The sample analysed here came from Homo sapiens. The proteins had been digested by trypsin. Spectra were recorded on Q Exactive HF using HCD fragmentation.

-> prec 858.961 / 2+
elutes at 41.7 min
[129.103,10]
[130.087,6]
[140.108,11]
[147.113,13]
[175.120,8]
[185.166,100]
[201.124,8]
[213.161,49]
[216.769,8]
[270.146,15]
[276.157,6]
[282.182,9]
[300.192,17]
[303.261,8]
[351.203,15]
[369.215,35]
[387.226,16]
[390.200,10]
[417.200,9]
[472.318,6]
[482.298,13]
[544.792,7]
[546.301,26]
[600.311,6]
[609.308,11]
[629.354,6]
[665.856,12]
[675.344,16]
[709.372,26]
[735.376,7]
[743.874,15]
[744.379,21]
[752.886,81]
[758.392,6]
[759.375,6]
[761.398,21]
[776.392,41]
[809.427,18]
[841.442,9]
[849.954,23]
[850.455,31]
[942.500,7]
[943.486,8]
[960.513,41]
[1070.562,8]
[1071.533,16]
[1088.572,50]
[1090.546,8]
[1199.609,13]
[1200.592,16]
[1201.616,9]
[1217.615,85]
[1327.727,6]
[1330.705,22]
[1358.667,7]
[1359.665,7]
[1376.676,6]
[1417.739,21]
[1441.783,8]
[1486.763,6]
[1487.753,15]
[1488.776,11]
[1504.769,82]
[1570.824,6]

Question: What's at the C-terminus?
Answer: Lysine, K.

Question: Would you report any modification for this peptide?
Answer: Yes, specifically propionylation on K8.

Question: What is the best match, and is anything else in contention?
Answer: VISSIEQK(prop)TERNEK
Certainty: fairly high, 90%

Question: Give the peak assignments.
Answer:
  129.103 y1-H2O
  130.087 y1-NH3
  147.113 y1
  185.166 a2
  201.124 int(IS)
  213.161 b2
  276.157 y2
  282.182 b3-H2O
  300.192 b3
  369.215 b4-H2O
  387.226 b4
  390.200 y3
  417.200 int(SSIE)
  482.298 b5-H2O
  544.792 y8^2
  546.301 y4
  600.311 y9-H2O^2
  609.308 y9^2
  629.354 b6
  665.856 y10^2
  675.344 y5
  709.372 y11^2
  743.874 y12-H2O^2
  744.379 y12-NH3^2
  752.886 y12^2
  758.392 y6-H2O
  759.375 y6-NH3
  776.392 y6
  809.427 y13^2
  849.954 precursor-H2O^2
  850.455 precursor-NH3^2
  942.500 y7-H2O
  943.486 y7-NH3
  960.513 y7
  1070.562 y8-H2O
  1088.572 y8
  1199.609 y9-H2O
  1200.592 y9-NH3
  1217.615 y9
  1327.727 b11
  1330.705 y10
  1417.739 y11
  1441.783 b12
  1486.763 y12-H2O
  1487.753 y12-NH3
  1504.769 y12
  1570.824 b13